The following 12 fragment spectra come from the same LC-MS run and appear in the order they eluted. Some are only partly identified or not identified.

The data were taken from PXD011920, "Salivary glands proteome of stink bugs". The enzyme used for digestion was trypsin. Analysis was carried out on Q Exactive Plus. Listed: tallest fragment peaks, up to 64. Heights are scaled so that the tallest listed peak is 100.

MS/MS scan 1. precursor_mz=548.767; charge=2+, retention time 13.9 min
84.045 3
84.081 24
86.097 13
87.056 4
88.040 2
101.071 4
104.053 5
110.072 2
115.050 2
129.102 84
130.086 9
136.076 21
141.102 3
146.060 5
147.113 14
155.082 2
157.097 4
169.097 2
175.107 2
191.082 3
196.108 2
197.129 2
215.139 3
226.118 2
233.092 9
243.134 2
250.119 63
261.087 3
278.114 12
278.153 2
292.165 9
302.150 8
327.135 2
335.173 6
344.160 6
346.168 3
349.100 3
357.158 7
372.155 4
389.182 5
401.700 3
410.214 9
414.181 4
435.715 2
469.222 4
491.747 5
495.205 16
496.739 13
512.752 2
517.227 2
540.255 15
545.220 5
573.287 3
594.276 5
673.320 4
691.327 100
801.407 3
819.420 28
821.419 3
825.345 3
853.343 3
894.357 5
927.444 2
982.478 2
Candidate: YNPKGMMQK (prob. 35%)
What each peak is:
147.113,y_1+
594.276,y_5+
819.420,y_7+
410.214,y_7++
278.114,b_2+
691.327,b_6+
346.168,b_6++
129.102,y_1-H2O+
130.086,y_1-NH3+
389.182,y_3-NH3+
401.700,y_7-NH3++
261.087,b_2-NH3+
357.158,b_3-H2O+
673.320,b_6-H2O+
250.119,a_2+
540.255,precursor-NH3++
84.045,imm Q-NH3
84.081,imm K-NH3
87.056,imm N
101.071,imm Q
104.053,imm M
136.076,imm Y

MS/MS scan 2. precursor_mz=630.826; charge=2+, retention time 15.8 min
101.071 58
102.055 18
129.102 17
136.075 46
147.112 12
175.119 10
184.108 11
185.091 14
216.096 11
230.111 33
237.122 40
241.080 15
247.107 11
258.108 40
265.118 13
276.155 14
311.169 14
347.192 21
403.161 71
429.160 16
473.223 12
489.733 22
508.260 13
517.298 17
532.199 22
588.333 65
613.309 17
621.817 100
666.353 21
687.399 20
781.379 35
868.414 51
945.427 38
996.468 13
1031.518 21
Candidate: QTSEQVAAVAEK (prob. 98%)
Bond coverage: 7 of 11
Stretches of unproven order: Q1-T2, S3-Q5, A8-V9
What each peak is:
147.112,y_1+
276.155,y_2+
347.192,y_3+
517.298,y_5+
588.333,y_6+
687.399,y_7+
1031.518,y_10+
230.111,b_2+
129.102,y_1-H2O+
429.160,b_4-NH3+
101.071,a_1+
621.817,precursor-H2O++
102.055,imm E

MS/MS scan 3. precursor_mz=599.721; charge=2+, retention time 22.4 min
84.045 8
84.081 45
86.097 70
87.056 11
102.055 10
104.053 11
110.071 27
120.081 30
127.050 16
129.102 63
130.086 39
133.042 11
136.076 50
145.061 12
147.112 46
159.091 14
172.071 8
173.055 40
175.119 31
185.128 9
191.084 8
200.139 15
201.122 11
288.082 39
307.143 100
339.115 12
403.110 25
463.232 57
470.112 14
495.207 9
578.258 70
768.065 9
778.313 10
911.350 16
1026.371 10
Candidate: not identified

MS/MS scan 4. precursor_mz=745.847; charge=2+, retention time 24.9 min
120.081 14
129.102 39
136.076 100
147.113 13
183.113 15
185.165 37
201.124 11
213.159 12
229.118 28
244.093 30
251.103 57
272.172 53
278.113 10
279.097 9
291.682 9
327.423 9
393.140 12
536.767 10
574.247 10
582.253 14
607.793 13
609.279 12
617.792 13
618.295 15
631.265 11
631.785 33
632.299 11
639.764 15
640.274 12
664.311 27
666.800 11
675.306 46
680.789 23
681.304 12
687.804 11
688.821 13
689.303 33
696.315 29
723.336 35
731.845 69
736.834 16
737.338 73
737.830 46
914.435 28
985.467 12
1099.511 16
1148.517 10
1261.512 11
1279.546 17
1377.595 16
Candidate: none found

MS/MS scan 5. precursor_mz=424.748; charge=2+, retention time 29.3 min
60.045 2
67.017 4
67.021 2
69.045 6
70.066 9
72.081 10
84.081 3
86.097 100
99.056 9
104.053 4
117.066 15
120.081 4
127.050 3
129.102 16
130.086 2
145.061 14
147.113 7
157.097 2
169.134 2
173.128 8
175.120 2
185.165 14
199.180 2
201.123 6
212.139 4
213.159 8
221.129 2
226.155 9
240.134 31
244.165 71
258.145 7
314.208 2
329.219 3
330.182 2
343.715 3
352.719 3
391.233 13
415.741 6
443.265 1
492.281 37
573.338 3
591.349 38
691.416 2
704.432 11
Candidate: GSIVTMLK (prob. 85%)
Bond coverage: 5 of 7
Stretches of unproven order: G1-S2, M6-L7
What each peak is:
147.113,y_1+
391.233,y_3+
492.281,y_4+
591.349,y_5+
704.432,y_6+
352.719,y_6++
145.061,b_2+
258.145,b_3+
129.102,y_1-H2O+
130.086,y_1-NH3+
573.338,y_5-H2O+
343.715,y_6-H2O++
127.050,b_2-H2O+
240.134,b_3-H2O+
117.066,a_2+
415.741,precursor-H2O++
173.128,int SI-CO
185.165,int IV-CO
201.123,int SI
213.159,int IV
314.208,int IVT
60.045,imm S
72.081,imm V
84.081,imm K-NH3
86.097,imm L/I
104.053,imm M

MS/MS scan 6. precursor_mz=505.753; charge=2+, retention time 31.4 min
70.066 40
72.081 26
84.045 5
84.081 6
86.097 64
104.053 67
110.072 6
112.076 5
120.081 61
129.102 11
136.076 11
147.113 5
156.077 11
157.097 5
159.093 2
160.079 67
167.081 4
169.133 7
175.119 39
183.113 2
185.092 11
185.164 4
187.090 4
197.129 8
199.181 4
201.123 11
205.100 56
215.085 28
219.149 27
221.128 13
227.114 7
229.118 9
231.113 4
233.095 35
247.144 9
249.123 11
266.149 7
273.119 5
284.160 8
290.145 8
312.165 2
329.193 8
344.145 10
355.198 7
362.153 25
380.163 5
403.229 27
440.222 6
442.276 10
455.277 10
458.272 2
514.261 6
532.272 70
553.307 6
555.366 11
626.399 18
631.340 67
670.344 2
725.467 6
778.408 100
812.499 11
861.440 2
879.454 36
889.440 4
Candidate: unknown
Seems to contain ions of: VPSVAILPGR (2+, m/z 504.81): y_1+ 175.119, b_2+ 197.129, b_3+ 284.160, y_3+ 329.193, y_4+ 442.276, y_6+ 626.399, y_7+ 725.467, y_8+ 812.499

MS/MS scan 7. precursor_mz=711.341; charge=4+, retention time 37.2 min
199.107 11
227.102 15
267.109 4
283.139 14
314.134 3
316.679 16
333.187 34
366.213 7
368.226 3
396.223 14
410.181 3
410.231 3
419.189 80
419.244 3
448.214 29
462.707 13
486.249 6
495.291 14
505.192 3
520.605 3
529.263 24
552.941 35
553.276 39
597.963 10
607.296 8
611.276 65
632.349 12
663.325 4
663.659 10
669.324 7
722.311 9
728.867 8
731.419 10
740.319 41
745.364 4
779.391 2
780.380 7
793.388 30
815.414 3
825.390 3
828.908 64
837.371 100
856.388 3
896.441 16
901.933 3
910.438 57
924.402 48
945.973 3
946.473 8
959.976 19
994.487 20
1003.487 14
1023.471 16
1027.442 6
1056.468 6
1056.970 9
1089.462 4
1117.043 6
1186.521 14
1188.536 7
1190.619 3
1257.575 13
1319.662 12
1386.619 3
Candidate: no peptide assigned

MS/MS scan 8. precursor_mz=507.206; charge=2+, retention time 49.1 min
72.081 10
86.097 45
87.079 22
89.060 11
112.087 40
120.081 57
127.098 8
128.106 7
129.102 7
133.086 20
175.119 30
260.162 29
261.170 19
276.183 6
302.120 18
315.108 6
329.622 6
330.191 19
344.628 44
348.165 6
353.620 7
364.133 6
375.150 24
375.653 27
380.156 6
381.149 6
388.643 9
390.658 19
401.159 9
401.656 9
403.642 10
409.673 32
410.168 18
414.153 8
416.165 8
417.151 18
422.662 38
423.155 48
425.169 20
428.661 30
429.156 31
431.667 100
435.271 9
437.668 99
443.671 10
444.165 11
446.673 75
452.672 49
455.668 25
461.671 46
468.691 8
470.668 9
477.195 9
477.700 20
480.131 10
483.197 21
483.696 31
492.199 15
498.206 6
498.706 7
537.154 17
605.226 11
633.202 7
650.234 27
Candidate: no confident match

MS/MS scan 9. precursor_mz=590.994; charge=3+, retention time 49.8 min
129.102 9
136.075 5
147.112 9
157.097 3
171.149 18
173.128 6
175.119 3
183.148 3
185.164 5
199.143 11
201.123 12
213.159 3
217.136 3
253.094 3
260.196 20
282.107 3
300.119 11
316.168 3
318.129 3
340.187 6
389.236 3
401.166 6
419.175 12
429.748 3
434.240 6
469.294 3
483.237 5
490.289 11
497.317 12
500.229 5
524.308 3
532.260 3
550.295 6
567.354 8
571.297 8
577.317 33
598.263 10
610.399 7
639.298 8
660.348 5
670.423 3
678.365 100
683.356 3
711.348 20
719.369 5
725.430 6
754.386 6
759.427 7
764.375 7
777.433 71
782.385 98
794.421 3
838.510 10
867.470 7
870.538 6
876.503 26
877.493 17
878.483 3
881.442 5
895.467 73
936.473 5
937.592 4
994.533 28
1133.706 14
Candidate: no peptide assigned

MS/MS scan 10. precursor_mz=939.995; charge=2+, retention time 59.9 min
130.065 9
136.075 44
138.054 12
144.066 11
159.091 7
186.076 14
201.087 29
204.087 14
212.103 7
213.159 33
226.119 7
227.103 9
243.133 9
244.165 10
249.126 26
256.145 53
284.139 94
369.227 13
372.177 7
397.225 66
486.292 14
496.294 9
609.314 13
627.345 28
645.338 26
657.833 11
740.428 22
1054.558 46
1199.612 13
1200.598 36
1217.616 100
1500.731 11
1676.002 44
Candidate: no peptide assigned

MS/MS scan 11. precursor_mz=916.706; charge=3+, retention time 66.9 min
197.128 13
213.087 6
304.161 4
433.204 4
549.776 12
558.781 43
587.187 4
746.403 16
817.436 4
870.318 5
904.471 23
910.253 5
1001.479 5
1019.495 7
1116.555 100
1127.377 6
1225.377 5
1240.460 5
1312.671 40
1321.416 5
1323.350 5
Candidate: no confident match

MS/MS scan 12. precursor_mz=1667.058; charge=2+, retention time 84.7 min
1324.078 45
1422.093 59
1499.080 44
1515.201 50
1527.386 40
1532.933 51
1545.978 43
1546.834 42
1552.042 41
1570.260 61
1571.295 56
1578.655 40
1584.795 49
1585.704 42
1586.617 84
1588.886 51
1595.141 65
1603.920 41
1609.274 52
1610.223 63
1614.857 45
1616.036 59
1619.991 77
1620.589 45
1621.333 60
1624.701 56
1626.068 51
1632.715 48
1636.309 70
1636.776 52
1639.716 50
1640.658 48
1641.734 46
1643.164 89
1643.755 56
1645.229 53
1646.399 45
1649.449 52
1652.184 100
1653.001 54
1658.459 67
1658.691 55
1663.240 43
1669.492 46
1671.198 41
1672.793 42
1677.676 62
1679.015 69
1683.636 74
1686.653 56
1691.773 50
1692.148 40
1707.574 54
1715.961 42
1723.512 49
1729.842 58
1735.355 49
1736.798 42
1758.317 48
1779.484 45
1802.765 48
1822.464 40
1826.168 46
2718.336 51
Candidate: none found